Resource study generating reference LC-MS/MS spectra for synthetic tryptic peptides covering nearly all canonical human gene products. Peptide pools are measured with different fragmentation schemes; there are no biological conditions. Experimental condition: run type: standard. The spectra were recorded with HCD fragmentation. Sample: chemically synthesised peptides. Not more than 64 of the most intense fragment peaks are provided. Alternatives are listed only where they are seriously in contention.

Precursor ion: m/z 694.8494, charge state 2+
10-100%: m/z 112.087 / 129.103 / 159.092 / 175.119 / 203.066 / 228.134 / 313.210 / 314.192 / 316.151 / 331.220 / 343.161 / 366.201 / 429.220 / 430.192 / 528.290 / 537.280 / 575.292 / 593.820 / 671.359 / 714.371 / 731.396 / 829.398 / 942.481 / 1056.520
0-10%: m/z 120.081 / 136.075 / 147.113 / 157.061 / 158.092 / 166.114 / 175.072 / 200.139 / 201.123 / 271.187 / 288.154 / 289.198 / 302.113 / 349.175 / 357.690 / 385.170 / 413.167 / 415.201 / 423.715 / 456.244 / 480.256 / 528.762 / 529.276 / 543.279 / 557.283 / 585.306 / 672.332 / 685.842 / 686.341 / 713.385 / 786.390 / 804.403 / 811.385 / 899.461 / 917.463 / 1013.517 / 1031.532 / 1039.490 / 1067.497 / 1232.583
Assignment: SDINLDWVDRR
ID confidence: 99%
PTMs: none
Elemental formula: C59H93N19O20
Error: -0.1 ppm
Explained intensity: 79%
Observed mass: 1387.684 Da
Stretches of unproven order: S1-D2, W7-D9
Explained peaks:
  175.119 y1
  331.220 y2
  731.396 y5
  366.201 y5++
  423.715 y6++
  480.256 y7++
  537.280 y8++
  593.820 y9++
  203.066 b2
  316.151 b3
  430.192 b4
  543.279 b5
  158.092 y1-NH3
  313.210 y2-H2O
  314.192 y2-NH3
  429.220 y3-NH3
  528.290 y4-NH3
  713.385 y5-H2O
  714.371 y5-NH3
  357.690 y5-NH3++
  829.398 y6-NH3
  415.201 y6-NH3++
  942.481 y7-NH3
  1056.520 y8-NH3
  528.762 y8-NH3++
  585.306 y9-NH3++
  413.167 b4-NH3
  175.072 a2
  288.154 a3
  685.842 prec-H2O++
  686.341 prec-NH3++
  200.139 internal IN-CO
  228.134 internal IN
  302.113 internal DW
  343.161 internal DIN
  456.244 internal DINL
  557.283 internal WVDR
  112.087 R-NH3 immonium
  159.092 W immonium